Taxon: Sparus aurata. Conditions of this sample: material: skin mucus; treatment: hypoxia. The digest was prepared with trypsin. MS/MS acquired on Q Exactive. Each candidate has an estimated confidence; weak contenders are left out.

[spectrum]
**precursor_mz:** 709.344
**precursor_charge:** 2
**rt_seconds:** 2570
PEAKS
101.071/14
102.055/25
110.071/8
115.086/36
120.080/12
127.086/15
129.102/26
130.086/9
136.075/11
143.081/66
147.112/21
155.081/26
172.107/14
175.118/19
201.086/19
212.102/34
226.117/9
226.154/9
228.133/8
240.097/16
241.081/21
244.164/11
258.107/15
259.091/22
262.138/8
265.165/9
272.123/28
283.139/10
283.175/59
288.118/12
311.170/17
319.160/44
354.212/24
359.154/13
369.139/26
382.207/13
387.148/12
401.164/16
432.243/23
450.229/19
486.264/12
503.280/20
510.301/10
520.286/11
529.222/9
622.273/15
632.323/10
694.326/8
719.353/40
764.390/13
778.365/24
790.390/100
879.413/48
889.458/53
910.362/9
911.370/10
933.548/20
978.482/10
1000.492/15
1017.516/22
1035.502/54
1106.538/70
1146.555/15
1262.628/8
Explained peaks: 790.390 y8, 143.081 b2, 889.458 y9, 319.160 y3, 719.353 y7, 115.086 a2, 272.123 b3, 129.102 y1-H2O, 369.139 internal EEQ-H2O, 102.055 immonium E, 432.243 y4, 1017.516 y10, 147.112 y1, 503.280 y5, 401.164 b4, 1146.555 y11, 1000.492 y10-NH3, 101.071 immonium Q, 359.154 internal ASEA, 288.118 internal ASE, 387.148 internal EEQ, 632.323 y6, 529.222 b5, 130.086 y1-NH3, 262.138 y2
First choice: AAEEQVASEAIGDK (0.99)
Modifications: none | Explained intensity: 47% | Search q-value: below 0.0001 | Species: Sparus aurata | Precursor neutral mass: 1416.673 Da | Order not shown by the fragments: none